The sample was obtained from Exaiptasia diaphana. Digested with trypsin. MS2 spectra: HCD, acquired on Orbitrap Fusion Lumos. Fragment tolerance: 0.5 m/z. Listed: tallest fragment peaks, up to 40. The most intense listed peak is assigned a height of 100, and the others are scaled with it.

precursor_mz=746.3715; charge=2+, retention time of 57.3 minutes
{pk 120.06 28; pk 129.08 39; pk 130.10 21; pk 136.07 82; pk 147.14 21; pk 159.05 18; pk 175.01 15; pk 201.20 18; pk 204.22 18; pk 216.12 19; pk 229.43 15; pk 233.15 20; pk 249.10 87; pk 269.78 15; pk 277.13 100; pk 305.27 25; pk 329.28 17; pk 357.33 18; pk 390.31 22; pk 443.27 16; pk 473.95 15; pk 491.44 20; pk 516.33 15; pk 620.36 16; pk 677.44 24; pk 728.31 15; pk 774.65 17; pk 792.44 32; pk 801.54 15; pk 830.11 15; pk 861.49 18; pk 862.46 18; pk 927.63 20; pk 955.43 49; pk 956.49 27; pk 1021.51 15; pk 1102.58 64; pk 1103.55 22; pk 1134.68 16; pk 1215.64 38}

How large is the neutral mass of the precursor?
Taking the proton mass 1.00728 off the m/z and then multiplying by 2 gives 1490.728 Da.

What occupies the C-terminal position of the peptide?
Lysine (K).

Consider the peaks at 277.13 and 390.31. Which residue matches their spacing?
For a gap of 113.18, the match is leucine or isoleucine (L/I), with residue mass 113.08.

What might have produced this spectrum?
1. LYLFYDGESVTGK, probability 99%

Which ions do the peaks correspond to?
147.14: y1 | 204.22: y2 | 305.27: y3 | 491.44: y5 | 620.36: y6 | 677.44: y7 | 792.44: y8 | 955.43: y9 | 1102.58: y10 | 1215.64: y11 | 277.13: b2 | 390.31: b3 | 129.08: y1-H2O | 249.10: a2 | 120.06: Imm-F | 136.07: Imm-Y | 956.49: y9 13C | 1103.55: y10 13C

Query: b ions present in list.
b2 and b3.